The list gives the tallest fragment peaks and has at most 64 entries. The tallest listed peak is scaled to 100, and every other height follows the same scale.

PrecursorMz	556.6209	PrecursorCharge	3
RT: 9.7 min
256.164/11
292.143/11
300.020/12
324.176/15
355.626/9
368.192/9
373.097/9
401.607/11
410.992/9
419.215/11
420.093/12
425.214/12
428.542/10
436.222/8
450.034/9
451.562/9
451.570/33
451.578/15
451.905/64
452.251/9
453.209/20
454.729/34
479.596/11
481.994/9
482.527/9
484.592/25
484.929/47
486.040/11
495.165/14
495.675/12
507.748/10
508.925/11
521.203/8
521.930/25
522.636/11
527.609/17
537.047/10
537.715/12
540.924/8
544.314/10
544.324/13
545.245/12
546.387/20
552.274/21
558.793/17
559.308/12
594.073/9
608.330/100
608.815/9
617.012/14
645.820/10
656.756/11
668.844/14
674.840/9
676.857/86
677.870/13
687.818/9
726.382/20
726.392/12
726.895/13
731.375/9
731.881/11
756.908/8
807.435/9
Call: SEVHVERATDQLQR (0.99)
Formula: C68H114N24O25
Calculated monoisotopic mass: 1666.8387 Da
Mass error: +1.3 ppm
Backbone bonds with an ion: 8 of 13
Source protein: Syntaxin-12 (Stx12, Q9ER00)
Protein positions: 226-239
Species: Mus musculus
Precursor neutral mass: 1666.841 Da
Peak assignments:
256.164/11 [unknown]
292.143/11 [unknown]
300.020/12 [unknown]
324.176/15 [unknown]
355.626/9 [unknown]
368.192/9 [unknown]
373.097/9 [unknown]
401.607/11 [unknown]
410.992/9 [unknown]
419.215/11 [b7^2]
420.093/12 [unknown]
425.214/12 [a4]
428.542/10 [unknown]
436.222/8 [unknown]
450.034/9 [unknown]
451.562/9 [unknown]
451.570/33 [y11^3]
451.578/15 [unknown]
451.905/64 [unknown]
452.251/9 [unknown]
453.209/20 [b4]
454.729/34 [b8^2]
479.596/11 [unknown]
481.994/9 [unknown]
482.527/9 [unknown]
484.592/25 [unknown]
484.929/47 [unknown]
486.040/11 [unknown]
495.165/14 [unknown]
495.675/12 [unknown]
507.748/10 [unknown]
508.925/11 [unknown]
521.203/8 [unknown]
521.930/25 [unknown]
522.636/11 [unknown]
527.609/17 [y13^3]
537.047/10 [unknown]
537.715/12 [unknown]
540.924/8 [unknown]
544.314/10 [unknown]
544.324/13 [y4]
545.245/12 [unknown]
546.387/20 [unknown]
552.274/21 [b5]
558.793/17 [y9^2]
559.308/12 [unknown]
594.073/9 [unknown]
608.330/100 [y10^2]
608.815/9 [unknown]
617.012/14 [unknown]
645.820/10 [unknown]
656.756/11 [unknown]
668.844/14 [unknown]
674.840/9 [b12-NH3^2]
676.857/86 [y11^2]
677.870/13 [unknown]
687.818/9 [unknown]
726.382/20 [unknown]
726.392/12 [y12^2]
726.895/13 [y12^2+i]
731.375/9 [unknown]
731.881/11 [unknown]
756.908/8 [unknown]
807.435/9 [unknown]

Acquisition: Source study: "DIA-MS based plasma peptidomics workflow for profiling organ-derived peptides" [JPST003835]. Species of origin: Mus musculus. Recorded for this sample: material: kidney; extract: endogenous peptide extract. Peptides analyzed as is, no protease digest. Mass spectrometer used: timsTOF HT.